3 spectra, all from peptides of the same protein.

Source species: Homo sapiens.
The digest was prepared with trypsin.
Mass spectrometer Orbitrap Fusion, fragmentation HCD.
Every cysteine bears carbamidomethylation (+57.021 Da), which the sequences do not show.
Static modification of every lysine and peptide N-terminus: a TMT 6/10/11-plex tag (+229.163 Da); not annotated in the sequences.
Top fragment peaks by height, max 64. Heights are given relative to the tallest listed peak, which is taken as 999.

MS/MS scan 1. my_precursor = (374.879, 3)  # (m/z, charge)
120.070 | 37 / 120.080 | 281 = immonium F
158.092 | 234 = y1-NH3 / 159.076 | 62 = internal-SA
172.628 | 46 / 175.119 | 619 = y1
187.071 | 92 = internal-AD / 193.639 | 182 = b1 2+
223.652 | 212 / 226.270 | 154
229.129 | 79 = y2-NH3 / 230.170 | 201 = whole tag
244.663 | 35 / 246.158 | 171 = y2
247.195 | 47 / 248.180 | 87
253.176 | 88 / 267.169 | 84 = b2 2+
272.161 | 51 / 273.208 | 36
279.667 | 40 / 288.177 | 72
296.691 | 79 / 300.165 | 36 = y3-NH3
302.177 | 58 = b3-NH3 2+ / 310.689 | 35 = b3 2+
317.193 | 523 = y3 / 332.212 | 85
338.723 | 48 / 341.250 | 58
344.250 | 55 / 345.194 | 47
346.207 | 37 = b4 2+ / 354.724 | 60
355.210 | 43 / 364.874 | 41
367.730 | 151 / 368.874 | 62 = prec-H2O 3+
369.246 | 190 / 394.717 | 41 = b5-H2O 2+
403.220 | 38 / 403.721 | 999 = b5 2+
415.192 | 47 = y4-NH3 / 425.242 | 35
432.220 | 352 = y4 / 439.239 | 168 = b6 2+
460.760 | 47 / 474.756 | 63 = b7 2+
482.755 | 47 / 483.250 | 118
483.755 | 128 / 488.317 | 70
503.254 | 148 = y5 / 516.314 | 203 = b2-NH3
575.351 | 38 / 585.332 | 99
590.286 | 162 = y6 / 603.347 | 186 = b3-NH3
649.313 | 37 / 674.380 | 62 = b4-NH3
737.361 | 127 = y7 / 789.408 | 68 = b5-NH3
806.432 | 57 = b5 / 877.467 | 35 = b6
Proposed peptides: {"RFSADAAR": "99%"}

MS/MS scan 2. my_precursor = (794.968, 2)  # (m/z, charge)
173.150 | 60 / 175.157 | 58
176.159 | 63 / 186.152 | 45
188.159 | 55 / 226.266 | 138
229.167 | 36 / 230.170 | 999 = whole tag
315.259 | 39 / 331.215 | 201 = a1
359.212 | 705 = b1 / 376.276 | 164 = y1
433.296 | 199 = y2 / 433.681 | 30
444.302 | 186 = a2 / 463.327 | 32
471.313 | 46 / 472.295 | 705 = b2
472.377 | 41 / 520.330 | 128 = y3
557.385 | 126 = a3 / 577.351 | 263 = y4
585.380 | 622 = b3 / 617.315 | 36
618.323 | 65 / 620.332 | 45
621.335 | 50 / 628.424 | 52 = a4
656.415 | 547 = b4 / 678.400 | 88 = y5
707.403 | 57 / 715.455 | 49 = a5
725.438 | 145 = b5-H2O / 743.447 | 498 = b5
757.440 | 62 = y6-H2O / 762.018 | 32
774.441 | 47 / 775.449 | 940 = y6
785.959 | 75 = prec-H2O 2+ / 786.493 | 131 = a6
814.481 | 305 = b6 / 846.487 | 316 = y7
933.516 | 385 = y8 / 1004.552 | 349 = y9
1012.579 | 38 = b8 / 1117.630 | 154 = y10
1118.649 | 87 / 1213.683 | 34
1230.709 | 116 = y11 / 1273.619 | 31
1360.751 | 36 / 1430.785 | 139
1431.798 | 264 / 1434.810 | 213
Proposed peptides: {"ELLASAPTGSGK": "99%"}

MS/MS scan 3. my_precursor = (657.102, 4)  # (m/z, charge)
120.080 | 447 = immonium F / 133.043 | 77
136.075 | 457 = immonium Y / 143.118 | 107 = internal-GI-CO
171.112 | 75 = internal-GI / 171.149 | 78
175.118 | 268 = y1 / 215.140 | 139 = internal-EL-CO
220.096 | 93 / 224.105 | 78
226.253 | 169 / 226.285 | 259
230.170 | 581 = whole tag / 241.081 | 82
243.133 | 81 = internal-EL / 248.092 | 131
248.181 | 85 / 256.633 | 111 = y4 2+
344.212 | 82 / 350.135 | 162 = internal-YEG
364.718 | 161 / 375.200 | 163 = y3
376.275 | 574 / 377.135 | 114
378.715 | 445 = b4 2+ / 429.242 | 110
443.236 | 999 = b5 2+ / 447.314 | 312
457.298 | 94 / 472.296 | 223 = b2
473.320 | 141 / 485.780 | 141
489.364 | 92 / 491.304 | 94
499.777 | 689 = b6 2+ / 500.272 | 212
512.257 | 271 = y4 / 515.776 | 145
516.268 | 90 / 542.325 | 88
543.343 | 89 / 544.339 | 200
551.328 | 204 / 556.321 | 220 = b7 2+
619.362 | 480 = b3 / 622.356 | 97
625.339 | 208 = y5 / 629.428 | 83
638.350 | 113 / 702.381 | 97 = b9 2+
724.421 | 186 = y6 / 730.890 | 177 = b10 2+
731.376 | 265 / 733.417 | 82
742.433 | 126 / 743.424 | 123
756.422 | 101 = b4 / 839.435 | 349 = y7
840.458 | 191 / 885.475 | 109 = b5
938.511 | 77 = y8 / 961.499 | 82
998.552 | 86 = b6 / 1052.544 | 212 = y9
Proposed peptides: {"ELFHELIYEGINVDVIHAER": "99%"}

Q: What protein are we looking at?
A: Probable ATP-dependent RNA helicase DDX52 (DDX52, Q9Y2R4).

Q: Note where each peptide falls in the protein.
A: RFSADAAR (20-27), ELLASAPTGSGK (204-215), ELFHELIYEGINVDVIHAER (427-446).

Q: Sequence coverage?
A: The protein has 599 residues and they cover 40 of them (7%).